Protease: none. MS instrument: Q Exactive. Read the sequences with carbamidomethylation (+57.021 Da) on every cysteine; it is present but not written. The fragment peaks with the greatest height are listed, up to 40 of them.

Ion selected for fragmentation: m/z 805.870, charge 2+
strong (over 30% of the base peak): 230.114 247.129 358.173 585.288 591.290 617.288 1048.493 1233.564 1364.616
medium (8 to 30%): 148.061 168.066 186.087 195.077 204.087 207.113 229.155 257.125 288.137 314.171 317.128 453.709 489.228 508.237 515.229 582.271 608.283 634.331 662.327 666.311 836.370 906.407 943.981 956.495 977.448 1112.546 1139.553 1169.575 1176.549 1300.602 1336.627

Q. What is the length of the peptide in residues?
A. Peptide length = 15 residues.

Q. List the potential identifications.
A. AFDTRAPM(ox)AAQGMVE (0.98)

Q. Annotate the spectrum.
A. b(12)++ 617.288; y(2) 247.129; b(10) 1048.493; b(12) 1233.564; b(13) 1364.616; b(5) 591.290; b(9) 977.448; y(1) 148.061; b(12)-H2O++ 608.283; b(11)-CH4SO 1112.546; QGM internal 317.128; b(11) 1176.549; b(8) 906.407; b(12)-CH4SO 1169.575; b(6) 662.327; QG internal 186.087; PM(ox)AAQ internal 515.229; a(6) 634.331; b(9)++ 489.228; b(8)++ 453.709; AQG internal 257.125; GMV internal 288.137

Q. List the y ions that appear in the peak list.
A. y1 and y2.

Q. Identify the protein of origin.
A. Guanine nucleotide-binding protein subunit alpha-13 (Gna13, P27601, Mus musculus), residues 124 to 138.

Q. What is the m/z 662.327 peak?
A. You are looking at b(6) at m/z 662.327, which corresponds to the first 6 residues (AFDTRA), charge 1+.